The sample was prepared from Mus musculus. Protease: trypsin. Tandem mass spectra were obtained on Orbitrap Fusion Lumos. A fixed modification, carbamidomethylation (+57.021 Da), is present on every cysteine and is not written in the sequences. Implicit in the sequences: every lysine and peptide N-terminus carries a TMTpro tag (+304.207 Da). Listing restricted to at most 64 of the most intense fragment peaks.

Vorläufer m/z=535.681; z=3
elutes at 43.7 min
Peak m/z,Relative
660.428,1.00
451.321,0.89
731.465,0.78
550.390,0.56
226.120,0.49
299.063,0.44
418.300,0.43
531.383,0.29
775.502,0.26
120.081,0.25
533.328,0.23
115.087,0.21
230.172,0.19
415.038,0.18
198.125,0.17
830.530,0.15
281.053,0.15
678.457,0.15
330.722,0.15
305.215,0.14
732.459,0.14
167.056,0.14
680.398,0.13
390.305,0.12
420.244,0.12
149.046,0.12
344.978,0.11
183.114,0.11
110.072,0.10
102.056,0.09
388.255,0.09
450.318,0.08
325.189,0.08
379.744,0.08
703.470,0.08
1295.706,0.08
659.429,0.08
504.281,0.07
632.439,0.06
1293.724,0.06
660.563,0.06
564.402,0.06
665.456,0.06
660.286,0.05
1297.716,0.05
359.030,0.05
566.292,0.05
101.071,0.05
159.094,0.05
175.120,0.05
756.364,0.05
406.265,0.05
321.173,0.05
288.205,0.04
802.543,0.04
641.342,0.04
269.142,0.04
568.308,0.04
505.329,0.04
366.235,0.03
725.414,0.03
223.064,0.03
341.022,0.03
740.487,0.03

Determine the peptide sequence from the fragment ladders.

The precursor's neutral mass is 1604.021 Da, given m/z 535.681 and charge 3+.

y series read C-terminus first; origin at water plus a proton (19.018):
y1 451.321: +432.303 = K(+304.21)
y2 550.390: +99.069 = V
y4 775.502: +225.112 = a gap that fits P + Q (order open)
Last y -> MH+ (whole peptide): 829.53 = a gap, not read here

Reading the b ions from the N-terminus, with a proton (1.007) as the start:
b1 418.300: +417.293 = L/I with the terminal +304.21
b2 531.383: +113.083 = L/I
b3 660.428: +129.045 = E
b4 731.465: +71.037 = A
b5 830.530: +99.065 = V

Combined: LLEAV[gap 225.112]VK. These steps give only the mass of each gap. Leu and Ile weigh the same, so both are written L.

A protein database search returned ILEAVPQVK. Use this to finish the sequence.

PQ accounts for the 225.112 gap (calc. 225.111).
The peptide's calculated mass is 1604.016 Da.

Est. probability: 0.99
Peak annotations: 101.071 (Imm-Q); 102.056 (Imm-E); 198.125 (int(PQ-CO)); 226.120 (int(PQ)); 305.215 (tag ion); 325.189 (int(VPQ)); 379.744 (y4-NH3++); 388.255 (y4++); 390.305 (a1+); 418.300 (b1+); 451.321 (y1+); 531.383 (b2+); 550.390 (y2+); 660.428 (b3+); 703.470 (a4+); 731.465 (b4+); 775.502 (y4+); 802.543 (a5+); 830.530 (b5+)